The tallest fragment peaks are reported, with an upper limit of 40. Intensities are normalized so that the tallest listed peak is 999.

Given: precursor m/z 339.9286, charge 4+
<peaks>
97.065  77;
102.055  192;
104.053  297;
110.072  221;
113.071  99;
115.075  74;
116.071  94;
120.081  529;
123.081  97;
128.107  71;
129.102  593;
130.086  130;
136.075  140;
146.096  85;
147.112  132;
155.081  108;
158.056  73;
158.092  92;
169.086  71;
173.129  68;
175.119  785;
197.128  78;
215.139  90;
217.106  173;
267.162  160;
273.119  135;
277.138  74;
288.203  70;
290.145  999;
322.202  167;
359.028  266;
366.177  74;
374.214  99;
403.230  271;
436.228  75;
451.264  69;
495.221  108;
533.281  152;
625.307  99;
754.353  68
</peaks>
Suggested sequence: MKLDHELSLDR (prob. 0.98)
Calculated monoisotopic mass: 1355.6867 Da
Precursor error: -1.1 ppm
Matched intensity: 46%
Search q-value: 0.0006
Organism: Mus musculus
Precursor neutral mass: 1355.685 Da
Order not shown by the fragments: M1-H5, L7-S8
Annotation: immonium E at 102.055; immonium M at 104.053; immonium H at 110.072; y1-NH3 at 158.092; y1 at 175.119; y2-NH3 at 273.119; y2 at 290.145; LDH internal at 366.177; y3 at 403.230; LDHE internal at 495.221; b5 at 625.307; b6 at 754.353

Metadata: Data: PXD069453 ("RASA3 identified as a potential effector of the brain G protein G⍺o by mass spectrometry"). Species sampled: Mus musculus. The sample: material: whole brain lysate immunoprecipitate; treatment: anti-Gαo IP, GDP; dose: 100 µM nucleotide; extract: gel plug in-gel tryptic digest. Digested with trypsin. Acquired on Q Exactive Plus.